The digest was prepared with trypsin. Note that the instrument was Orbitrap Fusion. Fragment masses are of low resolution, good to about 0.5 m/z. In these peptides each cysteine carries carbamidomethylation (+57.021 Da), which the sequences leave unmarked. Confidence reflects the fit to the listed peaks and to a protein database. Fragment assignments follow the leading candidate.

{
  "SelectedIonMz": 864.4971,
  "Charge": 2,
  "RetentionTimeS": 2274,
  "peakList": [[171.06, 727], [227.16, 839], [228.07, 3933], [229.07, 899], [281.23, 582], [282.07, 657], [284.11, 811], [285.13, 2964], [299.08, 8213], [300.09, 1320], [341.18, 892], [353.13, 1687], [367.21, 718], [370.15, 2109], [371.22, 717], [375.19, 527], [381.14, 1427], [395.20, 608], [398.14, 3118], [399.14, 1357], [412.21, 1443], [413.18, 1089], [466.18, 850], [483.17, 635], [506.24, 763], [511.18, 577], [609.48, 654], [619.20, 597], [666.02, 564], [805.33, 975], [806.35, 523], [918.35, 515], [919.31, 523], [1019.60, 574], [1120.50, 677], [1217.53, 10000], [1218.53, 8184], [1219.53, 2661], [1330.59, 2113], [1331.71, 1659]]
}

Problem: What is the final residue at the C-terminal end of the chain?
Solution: Arginine, i.e. R.

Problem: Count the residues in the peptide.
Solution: It contains 15 residues.

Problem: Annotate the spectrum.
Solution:
375.19,y3
506.24,y4
619.20,y5
805.33,y6
918.35,y7
1019.60,y8
1120.50,y9
1217.53,y10
609.48,y10²⁺
1330.59,y11
666.02,y11²⁺
228.07,b2
299.08,b3
398.14,b4
511.18,b5
281.23,b3-H2O
282.07,b3-NH3
381.14,b4-NH3
370.15,a4
483.17,a5
806.35,y6 isotope
1218.53,y10 isotope
1331.71,y11 isotope

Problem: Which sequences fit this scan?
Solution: LNAVLPTTLWIMSLR, 0.99

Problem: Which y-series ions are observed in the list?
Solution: y3, y4, y5, y6, y7, y8, y9, y10 and y11.

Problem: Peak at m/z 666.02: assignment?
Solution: The peak at m/z 666.02 comes from y11²⁺, that is, the last 11 residues (LPTTLWIMSLR), charge 2+.

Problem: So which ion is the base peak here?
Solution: The peak at m/z 1217.53 comes from y10, that is, the last 10 residues (PTTLWIMSLR), charge 1+.